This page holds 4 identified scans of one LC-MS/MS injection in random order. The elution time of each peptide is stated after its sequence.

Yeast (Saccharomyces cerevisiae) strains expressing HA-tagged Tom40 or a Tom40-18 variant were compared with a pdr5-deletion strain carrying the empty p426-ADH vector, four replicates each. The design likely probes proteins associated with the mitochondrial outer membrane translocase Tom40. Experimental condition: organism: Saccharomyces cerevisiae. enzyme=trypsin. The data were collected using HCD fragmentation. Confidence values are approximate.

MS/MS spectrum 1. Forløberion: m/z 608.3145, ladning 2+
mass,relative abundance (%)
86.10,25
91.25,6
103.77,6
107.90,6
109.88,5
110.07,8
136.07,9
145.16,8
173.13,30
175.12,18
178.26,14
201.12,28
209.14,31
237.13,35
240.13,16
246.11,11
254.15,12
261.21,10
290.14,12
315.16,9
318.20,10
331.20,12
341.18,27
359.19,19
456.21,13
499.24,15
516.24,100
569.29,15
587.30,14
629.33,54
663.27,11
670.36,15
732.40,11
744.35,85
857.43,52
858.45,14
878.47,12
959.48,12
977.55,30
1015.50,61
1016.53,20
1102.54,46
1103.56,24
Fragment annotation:
86.10,imm. L/I
173.13,a2
175.12,y1
201.12,b2
240.13,b3-18
246.11,int(SGT)
290.14,y2
315.16,y5(2+)
331.20,a4
341.18,b4-18
359.19,b4
499.24,y9-18(2+)
516.24,y4
569.29,b6-18
587.30,b6
629.33,y5
744.35,y6
857.43,y7
1015.50,y9
1102.54,y10
Putative peptide: ISGTIDIPEDR
Conf.: secure
Recorded at 72.1 min

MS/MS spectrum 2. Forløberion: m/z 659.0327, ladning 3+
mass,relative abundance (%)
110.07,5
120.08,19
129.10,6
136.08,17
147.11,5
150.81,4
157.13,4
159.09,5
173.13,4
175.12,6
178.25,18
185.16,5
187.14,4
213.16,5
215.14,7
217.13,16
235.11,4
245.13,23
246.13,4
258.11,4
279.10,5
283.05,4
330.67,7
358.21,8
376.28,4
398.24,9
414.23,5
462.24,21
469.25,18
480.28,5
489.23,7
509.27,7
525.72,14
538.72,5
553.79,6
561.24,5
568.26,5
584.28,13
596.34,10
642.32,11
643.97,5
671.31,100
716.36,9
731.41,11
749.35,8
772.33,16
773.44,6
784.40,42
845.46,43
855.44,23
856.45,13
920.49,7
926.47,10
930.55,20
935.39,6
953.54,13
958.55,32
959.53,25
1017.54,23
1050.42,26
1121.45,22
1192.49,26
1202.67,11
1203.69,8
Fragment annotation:
120.08,imm. F
129.10,y1-18
147.11,y1
330.67,y6(2+)
358.21,int(LPF)
398.24,y4-64
414.23,b7-18(2+)
462.24,y4
509.27,y9(2+)
596.34,y6-64
642.32,y6-18
731.41,b6
845.46,b7
920.49,y8
930.55,a8
953.54,y9-64
958.55,b8
1017.54,y9
1202.67,b10
Putative peptide: RLVNTFNLPFLPTPM[Oxidation]AK
Conf.: secure
Recorded at 102.6 min

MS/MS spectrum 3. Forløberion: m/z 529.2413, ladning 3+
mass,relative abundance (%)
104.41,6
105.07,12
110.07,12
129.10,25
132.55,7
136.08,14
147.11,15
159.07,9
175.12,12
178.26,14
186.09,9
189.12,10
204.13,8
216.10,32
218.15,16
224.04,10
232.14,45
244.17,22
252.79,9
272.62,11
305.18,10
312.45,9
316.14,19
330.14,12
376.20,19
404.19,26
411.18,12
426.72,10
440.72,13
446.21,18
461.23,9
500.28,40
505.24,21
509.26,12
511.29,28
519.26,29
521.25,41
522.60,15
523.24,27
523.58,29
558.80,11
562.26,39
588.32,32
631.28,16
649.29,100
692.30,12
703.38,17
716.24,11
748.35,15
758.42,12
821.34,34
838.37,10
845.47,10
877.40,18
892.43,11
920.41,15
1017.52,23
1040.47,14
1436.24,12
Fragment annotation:
136.08,imm. Y
175.12,y1
216.10,a2
232.14,y2
272.62,y6-18(2+)
316.14,y7-18(2+)
330.14,y3-17
404.19,y4
505.24,y5
523.24,precursor-18(3+)
523.58,precursor-18(3+) 13C
562.26,y6
631.28,y7-18
649.29,y7
692.30,b6-17
748.35,y8
821.34,b7-17
838.37,b7
877.40,y9
920.41,b8-17
1040.47,y10
Putative peptide: QDSSKYEVSGTGDGR
Conf.: secure
Recorded at 46.9 min

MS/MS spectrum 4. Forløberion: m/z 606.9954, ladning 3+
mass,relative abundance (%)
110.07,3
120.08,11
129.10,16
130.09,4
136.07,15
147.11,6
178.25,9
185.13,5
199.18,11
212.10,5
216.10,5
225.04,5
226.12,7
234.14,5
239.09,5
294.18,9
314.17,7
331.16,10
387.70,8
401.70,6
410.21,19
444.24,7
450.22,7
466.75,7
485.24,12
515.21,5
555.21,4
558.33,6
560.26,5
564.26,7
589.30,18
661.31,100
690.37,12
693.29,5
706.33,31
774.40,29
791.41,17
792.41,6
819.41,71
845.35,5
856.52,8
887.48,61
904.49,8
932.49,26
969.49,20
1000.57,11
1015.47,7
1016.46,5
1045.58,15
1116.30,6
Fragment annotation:
129.10,y1-18
130.09,y1-17
136.07,imm. Y
147.11,y1
212.10,int(PN)
216.10,int(QS)
331.16,y6(2+)
387.70,y7(2+)
401.70,b7-17(2+)
410.21,b7(2+)
444.24,y8(2+)
450.22,y4
466.75,b8(2+)
515.21,int(PNSTD)
564.26,y5
661.31,y6
706.33,b6
774.40,y7
791.41,a7
819.41,b7
887.48,y8
932.49,b8
1000.57,y9
1045.58,b9
Putative peptide: YRGQSNLILLPNSTDK
Conf.: secure
Recorded at 77.6 min